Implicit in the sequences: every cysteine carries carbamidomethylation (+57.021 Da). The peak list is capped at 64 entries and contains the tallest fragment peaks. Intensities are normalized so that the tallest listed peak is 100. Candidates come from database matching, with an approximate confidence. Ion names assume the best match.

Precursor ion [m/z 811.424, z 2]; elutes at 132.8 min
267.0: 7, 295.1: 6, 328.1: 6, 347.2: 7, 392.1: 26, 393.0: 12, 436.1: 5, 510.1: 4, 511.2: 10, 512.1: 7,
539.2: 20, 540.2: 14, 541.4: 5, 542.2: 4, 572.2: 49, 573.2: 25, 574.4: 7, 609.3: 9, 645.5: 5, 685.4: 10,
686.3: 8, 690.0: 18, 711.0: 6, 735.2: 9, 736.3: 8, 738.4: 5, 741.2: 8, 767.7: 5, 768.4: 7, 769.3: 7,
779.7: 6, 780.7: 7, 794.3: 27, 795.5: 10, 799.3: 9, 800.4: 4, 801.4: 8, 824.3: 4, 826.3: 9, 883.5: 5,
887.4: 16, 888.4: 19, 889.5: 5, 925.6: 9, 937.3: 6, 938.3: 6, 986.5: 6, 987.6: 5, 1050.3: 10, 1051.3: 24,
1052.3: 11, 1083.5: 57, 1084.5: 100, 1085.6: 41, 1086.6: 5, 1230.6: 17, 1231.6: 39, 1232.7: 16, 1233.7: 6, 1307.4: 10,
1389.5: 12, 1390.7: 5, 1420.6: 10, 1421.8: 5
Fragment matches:
mz,ion
347.2,y(3)
572.2,y(5)
685.4,y(6)
887.4,y(8)
986.5,y(9)
1083.5,y(10)
1230.6,y(11)
392.1,b(3)
539.2,b(4)
735.2,b(6)
937.3,b(8)
1050.3,b(9)
511.2,a(4)
794.3,a(7)
573.2,y(5) 13C
987.6,y(9) 13C
Top candidate: M[Oxidation]LMFPVSDLPQLSK 75% / MLM[Oxidation]FPVSDLPQLSK 25%
Taxon: Escherichia coli
Neutral mass: 1620.833 Da

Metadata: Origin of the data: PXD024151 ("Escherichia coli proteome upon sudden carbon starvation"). The biological material was derived from Escherichia coli. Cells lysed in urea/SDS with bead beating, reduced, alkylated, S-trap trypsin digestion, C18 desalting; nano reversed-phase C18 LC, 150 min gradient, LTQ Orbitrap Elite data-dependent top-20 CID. Sample conditions: material: cells. Proteolytic enzyme: trypsin. Setup: LTQ Orbitrap Elite, CID. Fragment tolerance: 0.5 m/z.